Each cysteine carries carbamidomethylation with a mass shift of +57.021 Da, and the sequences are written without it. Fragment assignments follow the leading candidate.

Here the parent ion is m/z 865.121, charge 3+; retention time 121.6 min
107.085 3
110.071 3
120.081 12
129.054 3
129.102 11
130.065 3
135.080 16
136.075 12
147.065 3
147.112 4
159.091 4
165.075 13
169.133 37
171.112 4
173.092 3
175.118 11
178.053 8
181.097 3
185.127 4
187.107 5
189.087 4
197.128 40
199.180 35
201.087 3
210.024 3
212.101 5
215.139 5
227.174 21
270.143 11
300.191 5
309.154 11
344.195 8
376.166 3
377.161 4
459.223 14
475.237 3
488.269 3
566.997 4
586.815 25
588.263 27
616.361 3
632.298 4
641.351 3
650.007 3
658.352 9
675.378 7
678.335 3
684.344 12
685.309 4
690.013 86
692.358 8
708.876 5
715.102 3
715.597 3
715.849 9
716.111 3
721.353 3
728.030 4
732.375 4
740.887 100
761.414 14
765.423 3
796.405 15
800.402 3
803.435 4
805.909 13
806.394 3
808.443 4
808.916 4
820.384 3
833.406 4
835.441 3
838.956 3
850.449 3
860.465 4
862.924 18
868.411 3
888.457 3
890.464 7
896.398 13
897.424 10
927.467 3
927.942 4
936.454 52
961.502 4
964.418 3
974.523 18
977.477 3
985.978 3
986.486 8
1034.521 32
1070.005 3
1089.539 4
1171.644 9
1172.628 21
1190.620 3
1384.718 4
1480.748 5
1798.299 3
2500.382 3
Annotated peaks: 175.118 (y1); 761.414 (y6); 974.523 (y8); 1172.628 (y10); 586.815 (y10^2); 692.358 (y12^2); 1480.748 (y13); 740.887 (y13^2); 862.924 (y15^2); 936.454 (y16^2); 985.978 (y17^2); 1034.521 (y18^2); 1089.539 (b19^2); 732.375 (y13-NH3^2); 796.405 (y14-H2O^2); 927.467 (y16-H2O^2); 927.942 (y16-NH3^2); 977.477 (y17-NH3^2); 309.154 (int. PPN); 344.195 (int. PVF); 459.223 (int. PVFD); 588.263 (int. PVFDE); 120.081 (imm F)
Assignment: (+42.01)-EKILPVFDEPPNPTNVEESLKR (very likely); or EK(+42.01)ILPVFDEPPNPTNVEESLKR (long shot)
Mods: acetylation on the N-terminus
Calculated mass: 2592.3435 Da
Explained intensity: 42%
From protein: Tropomodulin-3 (TMOD3, Q9NYL9)
Taxon: Homo sapiens
Observed mass: 2592.341 Da
Residues whose order the peaks leave open: E1-L4, D8-E9, P11-N12, P13-T14, N15-V16, E17-S19, L20-K21

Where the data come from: Sample origin: Homo sapiens. The sample: material: UPS1 protein standard spike-in; dose: 100 fmol UPS1; method: Q Exactive shotgun LC-MS/MS. Note that fragmentation was by HCD.